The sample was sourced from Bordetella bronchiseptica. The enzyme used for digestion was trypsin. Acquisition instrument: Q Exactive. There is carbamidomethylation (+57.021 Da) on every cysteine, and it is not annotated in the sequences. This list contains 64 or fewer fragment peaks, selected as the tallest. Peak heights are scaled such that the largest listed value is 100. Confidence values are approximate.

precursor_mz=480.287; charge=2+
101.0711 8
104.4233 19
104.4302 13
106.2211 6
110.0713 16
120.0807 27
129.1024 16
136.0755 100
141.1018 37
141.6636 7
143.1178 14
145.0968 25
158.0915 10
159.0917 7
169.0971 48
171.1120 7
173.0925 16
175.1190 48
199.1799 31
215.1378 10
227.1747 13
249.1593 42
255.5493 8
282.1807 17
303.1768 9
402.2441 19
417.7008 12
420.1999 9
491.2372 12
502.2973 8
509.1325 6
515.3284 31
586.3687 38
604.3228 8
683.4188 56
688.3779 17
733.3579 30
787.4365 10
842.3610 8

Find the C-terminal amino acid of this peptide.
It is arginine (R).

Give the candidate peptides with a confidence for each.
1. YLPALVGAR (confidence 0.99)

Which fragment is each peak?
175.12: y1, 303.18: y3, 402.24: y4, 515.33: y5, 586.37: y6, 683.42: y7, 158.09: y1-17, 249.16: a2, 141.10: int PA-28, 169.10: int PA, 282.18: int LPA, 136.08: Imm-Y

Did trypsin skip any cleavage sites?
None.

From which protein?
UbiC transcription regulator-associated domain protein (L490_4155, A0ABR4RIM2), residues 140 to 148.